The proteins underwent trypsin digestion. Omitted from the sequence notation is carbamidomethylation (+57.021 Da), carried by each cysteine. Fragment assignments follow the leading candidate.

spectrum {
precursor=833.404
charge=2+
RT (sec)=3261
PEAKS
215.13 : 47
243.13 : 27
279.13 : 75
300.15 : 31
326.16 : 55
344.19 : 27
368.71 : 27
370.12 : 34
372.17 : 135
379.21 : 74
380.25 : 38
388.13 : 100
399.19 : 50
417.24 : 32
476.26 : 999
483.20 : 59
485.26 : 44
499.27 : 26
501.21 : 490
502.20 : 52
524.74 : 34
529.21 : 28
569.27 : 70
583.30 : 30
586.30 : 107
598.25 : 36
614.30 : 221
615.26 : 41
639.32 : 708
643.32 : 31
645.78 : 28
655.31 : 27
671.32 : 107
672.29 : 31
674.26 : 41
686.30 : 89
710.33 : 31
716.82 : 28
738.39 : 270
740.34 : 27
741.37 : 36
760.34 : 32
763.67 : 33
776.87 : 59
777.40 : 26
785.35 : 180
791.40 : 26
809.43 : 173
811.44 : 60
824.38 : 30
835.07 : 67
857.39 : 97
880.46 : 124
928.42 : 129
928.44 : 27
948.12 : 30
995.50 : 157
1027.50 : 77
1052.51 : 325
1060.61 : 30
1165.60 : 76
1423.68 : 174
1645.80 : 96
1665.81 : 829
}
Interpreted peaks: 379.21 is y3+ +GFR, 476.26 is y4+ +P, 639.32 is y5+ +Y, 738.39 is y6+ +V, 809.43 is y7+ +A, 880.46 is y8+ +A, 995.50 is y9+ +D, 1052.51 is y10+ +G, 1165.60 is y11+ +L, 583.30 is y11++, 1423.68 is y13+ +EE, 776.87 is y14++ +E, 243.13 is b2+ +IE, 372.17 is b3+ +E, 501.21 is b4+ +E, 614.30 is b5+ +L, 671.32 is b6+ +G, 857.39 is b8+ +DA, 928.42 is b9+ +A, 1027.50 is b10+ +V, 483.20 is b4-H2O+, 215.13 is a2+, 344.19 is a3+, 586.30 is a5+, 1665.81 is p+, 300.15 is int(ELG), 370.12 is int(EEE-H2O), 388.13 is int(EEE)
Best candidate: IEEELGDAAVYPGFR (0.99)
PTMs: none
Chemical formula: C75H112N18O25
Cleavages seen: 12 of 14
Neutral mass: 1664.793 Da